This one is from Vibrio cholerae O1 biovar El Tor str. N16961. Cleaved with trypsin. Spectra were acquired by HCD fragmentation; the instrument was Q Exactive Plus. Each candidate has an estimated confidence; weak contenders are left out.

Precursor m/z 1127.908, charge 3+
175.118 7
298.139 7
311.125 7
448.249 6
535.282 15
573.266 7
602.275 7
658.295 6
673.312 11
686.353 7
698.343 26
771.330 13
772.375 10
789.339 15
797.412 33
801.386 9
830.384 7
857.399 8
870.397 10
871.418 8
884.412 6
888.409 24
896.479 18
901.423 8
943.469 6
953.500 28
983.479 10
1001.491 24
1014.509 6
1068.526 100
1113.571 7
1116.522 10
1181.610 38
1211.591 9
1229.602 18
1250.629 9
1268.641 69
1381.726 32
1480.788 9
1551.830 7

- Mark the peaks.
  - y1 +R, 175.118
- y4 +SSV, 448.249
- y5 +S, 535.282
- y6 +Y, 698.343
- y7 +V, 797.412
- y8 +V, 896.479
- y9 +G, 953.500
- y10 +N(deam), 1068.526
- y11 +L, 1181.610
- y12 +S, 1268.641
- y13 +I, 1381.726
- y14 +V, 1480.788
- y15 +A, 1551.830
- b7, 658.295
- b8 +M, 789.339
- b9 +V, 888.409
- b10 +I, 1001.491
- b11 +D, 1116.522
- b12 +I, 1229.602
- y12-H2O, 1250.629
- b3-H2O, 298.139
- b8-H2O, 771.330
- b9-H2O, 870.397
- b10-H2O, 983.479
- b12-H2O, 1211.591
- internal-PTGSMV, 573.266

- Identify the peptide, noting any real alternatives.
  #1 VSEPTGSMVIDIGGGTTEVAVISLN(deam)GVVYSSSVR | almost certain

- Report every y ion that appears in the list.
  y1, y4, y5, y6, y7, y8, y9, y10, y11, y12, y13, y14 and y15.